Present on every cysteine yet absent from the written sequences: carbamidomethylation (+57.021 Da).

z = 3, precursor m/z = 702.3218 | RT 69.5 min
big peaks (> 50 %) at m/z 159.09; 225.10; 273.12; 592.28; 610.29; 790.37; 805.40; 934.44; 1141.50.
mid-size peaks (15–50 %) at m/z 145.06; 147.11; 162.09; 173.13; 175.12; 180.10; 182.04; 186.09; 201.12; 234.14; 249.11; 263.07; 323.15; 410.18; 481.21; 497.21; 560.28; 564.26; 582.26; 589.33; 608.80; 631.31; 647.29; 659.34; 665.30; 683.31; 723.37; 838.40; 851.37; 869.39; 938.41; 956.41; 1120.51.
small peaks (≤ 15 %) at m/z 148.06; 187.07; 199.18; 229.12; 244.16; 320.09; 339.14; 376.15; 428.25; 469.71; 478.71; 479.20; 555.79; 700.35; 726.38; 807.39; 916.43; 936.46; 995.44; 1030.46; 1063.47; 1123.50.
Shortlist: {"SHNASIIDM[Oxidation]GEESENQLSK": "99%"}
Modified residues: oxidation on M9
Formula: C84H137N25O36S
Calculated mass: 2103.9379 Da
Precursor error: +2.7 ppm
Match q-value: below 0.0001
Species: Mus musculus
Precursor neutral mass: 2103.944 Da
Order taken from the database: S1-H2, S13-E14, N15-L17
Fragment ions: 592.28 (b6-H2O) | 934.44 (y8) | 805.40 (y7) | 225.10 (b2) | 273.12 (int(NAS)) | 610.29 (b6) | 838.40 (b8) | 234.14 (y2) | 1120.51 (y10) | 147.11 (y1) | 723.37 (b7) | 410.18 (b4) | 497.21 (b5) | 589.33 (y5) | 249.11 (b5²⁺) | 323.15 (int(HNA)) | 916.43 (y8-H2O) | 479.20 (b5-H2O) | 339.14 (b3) | 700.35 (y6-H2O) | 1063.47 (y9) | 376.15 (int(IDM[Oxidation])) | 320.09 (int(DM[Oxidation]G))

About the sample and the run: The sample under study is from Mus musculus. Sample details: treatment: proximity labeling with Lamp1 bait. Digested with trypsin. Setup: Q Exactive, HCD.